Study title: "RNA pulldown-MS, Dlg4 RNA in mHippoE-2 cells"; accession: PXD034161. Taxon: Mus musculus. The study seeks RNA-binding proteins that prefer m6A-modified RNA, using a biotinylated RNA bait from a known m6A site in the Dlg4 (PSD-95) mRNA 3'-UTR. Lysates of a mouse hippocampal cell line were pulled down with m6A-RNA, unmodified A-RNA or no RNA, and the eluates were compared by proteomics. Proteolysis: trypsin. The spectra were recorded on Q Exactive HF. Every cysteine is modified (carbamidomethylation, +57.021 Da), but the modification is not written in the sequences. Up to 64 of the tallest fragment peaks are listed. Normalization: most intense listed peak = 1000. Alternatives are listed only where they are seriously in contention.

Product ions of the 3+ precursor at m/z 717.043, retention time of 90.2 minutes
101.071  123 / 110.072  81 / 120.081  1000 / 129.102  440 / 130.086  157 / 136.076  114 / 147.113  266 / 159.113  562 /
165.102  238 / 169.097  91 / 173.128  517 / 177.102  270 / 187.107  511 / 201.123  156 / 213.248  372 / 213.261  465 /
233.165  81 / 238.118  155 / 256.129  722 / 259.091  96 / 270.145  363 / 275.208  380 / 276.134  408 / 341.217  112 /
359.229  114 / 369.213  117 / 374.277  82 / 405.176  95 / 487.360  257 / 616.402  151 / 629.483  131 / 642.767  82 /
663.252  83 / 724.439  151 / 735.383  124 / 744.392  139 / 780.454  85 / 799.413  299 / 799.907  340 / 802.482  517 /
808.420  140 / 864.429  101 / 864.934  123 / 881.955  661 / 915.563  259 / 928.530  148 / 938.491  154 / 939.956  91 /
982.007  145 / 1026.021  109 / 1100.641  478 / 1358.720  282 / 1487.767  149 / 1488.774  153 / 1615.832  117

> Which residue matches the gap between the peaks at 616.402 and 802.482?
The peaks are 186.080 apart, matching tryptophan (W) with residue mass 186.079.

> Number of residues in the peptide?
Peptide length = 18 residues.

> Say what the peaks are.
147.113  y1
275.208  y2
374.277  y3
487.360  y4
616.402  y5
802.482  y6
915.563  y7
1100.641  y9
1358.720  y11
1487.767  y12
744.392  y12^2
1615.832  y13
808.420  y13^2
881.955  y14^2
938.491  y15^2
982.007  y16^2
187.107  b2
129.102  y1-H2O
130.086  y1-NH3
735.383  y12-H2O^2
799.413  y13-H2O^2
799.907  y13-NH3^2
169.097  b2-H2O
256.129  b3-H2O
369.213  b4-H2O
159.113  a2
173.128  internal SI-CO
201.123  internal SI
259.091  internal EE
276.134  internal FQ
405.176  internal FQE
101.071  Imm-Q
120.081  Imm-F
1488.774  y12 M+1

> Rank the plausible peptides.
  VSSIFQEEEGQIWELVKK 99%

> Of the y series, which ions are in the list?
y1, y2, y3, y4, y5, y6, y7, y9, y11, y12, y13, y14, y15 and y16.

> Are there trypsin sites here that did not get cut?
1; cleavage was missed after K17.